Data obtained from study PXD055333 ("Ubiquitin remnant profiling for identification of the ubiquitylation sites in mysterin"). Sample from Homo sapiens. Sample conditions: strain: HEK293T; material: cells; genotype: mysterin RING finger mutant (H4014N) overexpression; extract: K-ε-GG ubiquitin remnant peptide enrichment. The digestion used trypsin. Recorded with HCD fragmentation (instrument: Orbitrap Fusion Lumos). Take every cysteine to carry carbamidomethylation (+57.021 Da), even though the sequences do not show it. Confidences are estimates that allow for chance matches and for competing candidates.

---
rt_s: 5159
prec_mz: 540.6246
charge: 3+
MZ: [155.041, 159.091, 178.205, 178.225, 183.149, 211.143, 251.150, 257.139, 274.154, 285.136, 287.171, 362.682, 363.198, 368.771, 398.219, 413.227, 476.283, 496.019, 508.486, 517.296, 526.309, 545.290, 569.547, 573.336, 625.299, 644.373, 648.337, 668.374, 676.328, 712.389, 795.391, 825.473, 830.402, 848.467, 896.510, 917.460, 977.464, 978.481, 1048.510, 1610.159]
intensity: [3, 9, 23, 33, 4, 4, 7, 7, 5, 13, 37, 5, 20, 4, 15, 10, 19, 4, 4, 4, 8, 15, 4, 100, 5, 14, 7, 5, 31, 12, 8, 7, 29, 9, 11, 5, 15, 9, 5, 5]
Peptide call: HFPGWVALWLHTR [0.99]
PTMs: none
Molecular formula: C80H110N22O15
Explained intensity: 19%
Protein match: DNA-binding protein REPIN1 (REPIN1, Q9BWE0)
Species: Homo sapiens
Measured neutral mass: 1618.852 Da
Annotated peaks: immonium W 159.091 | a2 257.139 | b2 285.136 | b6^2+ 362.682 | y3 413.227 | y4 526.309 | b5 625.299 | y11^2+ 668.374 | y5 712.389 | b7 795.391 | y6 825.473 | y7 896.510